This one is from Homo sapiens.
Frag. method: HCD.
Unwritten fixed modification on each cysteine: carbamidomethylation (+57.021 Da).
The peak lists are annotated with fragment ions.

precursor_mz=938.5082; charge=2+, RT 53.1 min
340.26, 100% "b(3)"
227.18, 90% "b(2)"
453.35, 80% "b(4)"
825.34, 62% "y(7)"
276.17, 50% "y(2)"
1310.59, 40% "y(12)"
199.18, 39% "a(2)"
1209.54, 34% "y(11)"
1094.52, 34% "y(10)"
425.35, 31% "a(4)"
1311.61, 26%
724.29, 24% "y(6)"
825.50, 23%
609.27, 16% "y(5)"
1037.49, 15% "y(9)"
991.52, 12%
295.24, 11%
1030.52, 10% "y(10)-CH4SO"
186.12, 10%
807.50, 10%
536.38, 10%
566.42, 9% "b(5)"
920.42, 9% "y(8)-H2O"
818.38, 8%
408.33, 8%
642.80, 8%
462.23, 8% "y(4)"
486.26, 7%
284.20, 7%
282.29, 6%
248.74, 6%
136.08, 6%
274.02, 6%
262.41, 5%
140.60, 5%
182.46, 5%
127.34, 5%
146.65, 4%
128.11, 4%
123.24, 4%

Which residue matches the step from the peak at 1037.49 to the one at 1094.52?
Between the peaks lies a gap of 57.03, matching glycine (G), for which the residue mass is 57.02.

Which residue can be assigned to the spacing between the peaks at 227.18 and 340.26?
The step is 113.08; leucine or isoleucine (L/I) has residue mass 113.08 and matches it.

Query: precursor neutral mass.
The m/z less the proton mass (1.00728), all multiplied by 2, is 1875.002 Da.

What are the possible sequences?
- ILLILTDGVITDM[Oxidation]ADTR - confident, 99%

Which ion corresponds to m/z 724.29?
For m/z 724.29, the assignment is y(6): the last 6 residues (DMADTR), charge 1+.

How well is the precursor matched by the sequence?
Theoretical m/z 938.5084; mass error -0.2 ppm.

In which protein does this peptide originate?
Copine-4 (CPNE4, Q96A23), residues 438 to 454.